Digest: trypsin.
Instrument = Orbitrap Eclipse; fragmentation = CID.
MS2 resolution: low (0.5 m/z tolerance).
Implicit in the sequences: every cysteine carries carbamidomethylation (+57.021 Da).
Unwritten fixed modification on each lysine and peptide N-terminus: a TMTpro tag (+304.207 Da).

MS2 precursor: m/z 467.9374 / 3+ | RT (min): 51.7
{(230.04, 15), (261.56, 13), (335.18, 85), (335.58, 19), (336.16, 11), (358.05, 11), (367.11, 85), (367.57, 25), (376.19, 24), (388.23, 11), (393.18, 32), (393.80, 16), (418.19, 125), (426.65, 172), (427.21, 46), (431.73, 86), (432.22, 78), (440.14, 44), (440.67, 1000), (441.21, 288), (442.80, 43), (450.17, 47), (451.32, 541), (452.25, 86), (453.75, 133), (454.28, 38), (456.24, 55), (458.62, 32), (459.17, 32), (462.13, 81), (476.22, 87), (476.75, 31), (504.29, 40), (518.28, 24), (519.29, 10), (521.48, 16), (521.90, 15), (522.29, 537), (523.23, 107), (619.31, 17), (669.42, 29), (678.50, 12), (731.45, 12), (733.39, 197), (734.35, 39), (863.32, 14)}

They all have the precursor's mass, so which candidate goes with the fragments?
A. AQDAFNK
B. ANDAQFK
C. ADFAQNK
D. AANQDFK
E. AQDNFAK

E, i.e. AQDNFAK. Matched ions (b and y): 5 for A, 2 for B, 3 for C, 2 for D and 10 for E.

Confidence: almost certain
Peak assignments: 335.18: y3^2 | 367.11: b4^2 | 376.19: b1 | 431.73: b5-H2O^2 | 440.67: b5^2 | 451.32: y1 | 452.25: y1 iso1 | 462.13: parent-H2O^3 | 476.22: b6^2 or a2 | 522.29: y2 | 523.23: y2 iso1 | 669.42: y3 | 733.39: b4 | 734.35: b4 iso1